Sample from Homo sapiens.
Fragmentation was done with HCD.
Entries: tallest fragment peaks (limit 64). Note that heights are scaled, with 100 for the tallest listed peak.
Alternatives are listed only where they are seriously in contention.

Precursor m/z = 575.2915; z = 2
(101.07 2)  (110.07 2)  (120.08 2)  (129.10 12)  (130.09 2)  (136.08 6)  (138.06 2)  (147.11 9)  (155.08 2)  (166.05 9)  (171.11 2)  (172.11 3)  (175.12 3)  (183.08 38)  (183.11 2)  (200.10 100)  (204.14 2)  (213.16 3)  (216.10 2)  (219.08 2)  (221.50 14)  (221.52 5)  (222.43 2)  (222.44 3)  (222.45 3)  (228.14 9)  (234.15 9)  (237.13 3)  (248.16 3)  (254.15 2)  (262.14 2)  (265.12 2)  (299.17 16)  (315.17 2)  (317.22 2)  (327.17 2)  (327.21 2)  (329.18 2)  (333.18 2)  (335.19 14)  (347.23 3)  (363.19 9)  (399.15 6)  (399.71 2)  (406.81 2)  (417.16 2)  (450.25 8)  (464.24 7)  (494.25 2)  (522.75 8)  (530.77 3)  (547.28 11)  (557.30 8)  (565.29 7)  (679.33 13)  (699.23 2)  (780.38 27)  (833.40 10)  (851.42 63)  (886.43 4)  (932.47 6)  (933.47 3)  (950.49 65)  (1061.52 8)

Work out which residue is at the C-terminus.
The residue is lysine (K).

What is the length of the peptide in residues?
It contains 11 residues.

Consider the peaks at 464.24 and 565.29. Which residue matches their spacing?
Gap of 101.05 observed, consistent with residue mass 101.05 for threonine (T).

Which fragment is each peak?
147.11: y1, 234.15: y2, 335.19: y3, 464.24: y4, 565.29: y5, 679.33: y6, 780.38: y7, 851.42: y8, 950.49: y9, 200.10: b2, 299.17: b3, 129.10: y1-H2O, 130.09: y1-NH3, 547.28: y5-H2O, 833.40: y8-H2O, 932.47: y9-H2O, 933.47: y9-NH3, 1061.52: y10-NH3, 530.77: y10-H2O 2+, 183.08: b2-NH3, 172.11: a2, 171.11: internal-VA, 216.10: internal-TN, 228.14: internal-QV, 101.07: immonium Q

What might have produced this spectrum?
1) AQVATNTETSK, 99%

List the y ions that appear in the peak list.
y1, y2, y3, y4, y5, y6, y7, y8 and y9.

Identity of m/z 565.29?
That's y5 at m/z 565.29, in other words the last 5 residues (TETSK), charge 1+.

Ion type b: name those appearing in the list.
b2 and b3.

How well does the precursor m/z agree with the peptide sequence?
m/z (calc) = 575.2909; error = +1.0 ppm.